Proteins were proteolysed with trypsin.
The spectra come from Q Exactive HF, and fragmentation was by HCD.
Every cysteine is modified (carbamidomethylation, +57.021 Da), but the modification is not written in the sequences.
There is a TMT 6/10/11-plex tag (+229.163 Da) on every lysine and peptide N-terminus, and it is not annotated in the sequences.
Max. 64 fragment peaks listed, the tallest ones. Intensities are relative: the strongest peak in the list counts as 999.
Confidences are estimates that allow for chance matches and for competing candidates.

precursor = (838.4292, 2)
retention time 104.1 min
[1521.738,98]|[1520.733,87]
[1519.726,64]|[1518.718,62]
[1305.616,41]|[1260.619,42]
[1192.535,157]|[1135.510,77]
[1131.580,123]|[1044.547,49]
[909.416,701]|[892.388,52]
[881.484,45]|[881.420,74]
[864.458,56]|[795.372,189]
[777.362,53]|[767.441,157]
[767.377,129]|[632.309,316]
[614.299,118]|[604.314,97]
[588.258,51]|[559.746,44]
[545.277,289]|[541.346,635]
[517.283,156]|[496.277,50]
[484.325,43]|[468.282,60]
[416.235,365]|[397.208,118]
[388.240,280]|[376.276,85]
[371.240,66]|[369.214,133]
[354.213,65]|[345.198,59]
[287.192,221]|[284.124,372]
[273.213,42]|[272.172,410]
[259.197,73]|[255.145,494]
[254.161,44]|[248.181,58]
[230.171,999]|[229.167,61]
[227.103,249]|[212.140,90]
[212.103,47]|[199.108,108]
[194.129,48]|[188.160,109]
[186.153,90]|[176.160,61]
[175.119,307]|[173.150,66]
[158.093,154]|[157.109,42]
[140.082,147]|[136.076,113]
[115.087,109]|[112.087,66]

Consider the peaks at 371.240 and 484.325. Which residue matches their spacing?
Gap 113.085: leucine or isoleucine (L/I), residue mass 113.084.

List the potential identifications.
GEESYNPEGIVPR
Reliability: 0.99

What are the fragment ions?
tag ion = 230.171, b6+ = 909.416, y5+ = 541.346, y2-NH3+ = 255.145, y2+ = 272.172, internal PEG = 284.124, b2+ = 416.235, b4+ = 632.309, y1+ = 175.119, b3+ = 545.277, a2+ = 388.240, internal PE = 227.103, b1+ = 287.192, b5+ = 795.372, b9+ = 1192.535, y7+ = 767.441, a3+ = 517.283, y1-NH3+ = 158.093, a5+ = 767.377, y10+ = 1131.580, b4-H2O+ = 614.299, internal PEGI = 397.208, imm. Y = 136.076, internal PE-CO = 199.108, a4+ = 604.314, b8+ = 1135.510, a6+ = 881.420, a1+ = 259.197, imm. R-NH3 = 112.087, y3+ = 371.240, y3-NH3+ = 354.213, y8-NH3+ = 864.458, b5-H2O+ = 777.362, b6-NH3+ = 892.388, internal PEGIV = 496.277, y9+ = 1044.547, internal NP = 212.103, y8+ = 881.484, y2-H2O+ = 254.161, y4+ = 484.325, y1-H2O+ = 157.109, y11+ = 1260.619, b10+ = 1305.616

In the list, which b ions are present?
b1, b2, b3, b4, b5, b6, b8, b9 and b10.

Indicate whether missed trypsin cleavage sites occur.
No site was missed.